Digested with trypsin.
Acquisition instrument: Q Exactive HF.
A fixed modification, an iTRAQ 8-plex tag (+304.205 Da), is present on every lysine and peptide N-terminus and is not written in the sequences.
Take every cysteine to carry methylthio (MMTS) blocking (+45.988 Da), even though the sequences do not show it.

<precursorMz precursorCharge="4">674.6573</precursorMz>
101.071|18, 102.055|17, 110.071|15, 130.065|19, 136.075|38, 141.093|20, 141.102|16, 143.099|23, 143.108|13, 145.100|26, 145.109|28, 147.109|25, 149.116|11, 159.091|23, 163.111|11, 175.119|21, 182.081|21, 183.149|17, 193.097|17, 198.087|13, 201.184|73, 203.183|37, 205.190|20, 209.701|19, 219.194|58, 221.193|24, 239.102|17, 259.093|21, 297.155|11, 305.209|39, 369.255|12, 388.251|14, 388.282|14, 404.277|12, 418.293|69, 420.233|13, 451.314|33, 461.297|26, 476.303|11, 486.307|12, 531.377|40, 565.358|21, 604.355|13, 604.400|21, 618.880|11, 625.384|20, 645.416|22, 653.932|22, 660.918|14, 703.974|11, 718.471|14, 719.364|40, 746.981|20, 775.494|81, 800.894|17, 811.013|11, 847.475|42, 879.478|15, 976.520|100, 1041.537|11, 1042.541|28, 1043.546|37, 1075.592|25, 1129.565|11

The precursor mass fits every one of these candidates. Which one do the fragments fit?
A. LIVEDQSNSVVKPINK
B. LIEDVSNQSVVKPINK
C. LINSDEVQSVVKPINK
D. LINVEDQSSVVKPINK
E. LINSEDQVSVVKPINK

Answer: C
Matched b and y ions stand at 9 for A, 11 for B, 14 for C, 10 for D and 11 for E.

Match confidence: confident, 99%
Labelled peaks: {"y1": 451.314, "y2": 565.358, "y4": 775.494, "y4²⁺": 388.251, "y5²⁺": 604.400, "y6²⁺": 653.932, "y8²⁺": 746.981, "y9²⁺": 811.013, "b1": 418.293, "b2": 531.377, "b3": 645.416, "b5": 847.475, "b6": 976.520, "b7": 1075.592, "internal SVVK": 718.471, "immonium Q": 101.071, "immonium E": 102.055, "cleaved tag": 305.209}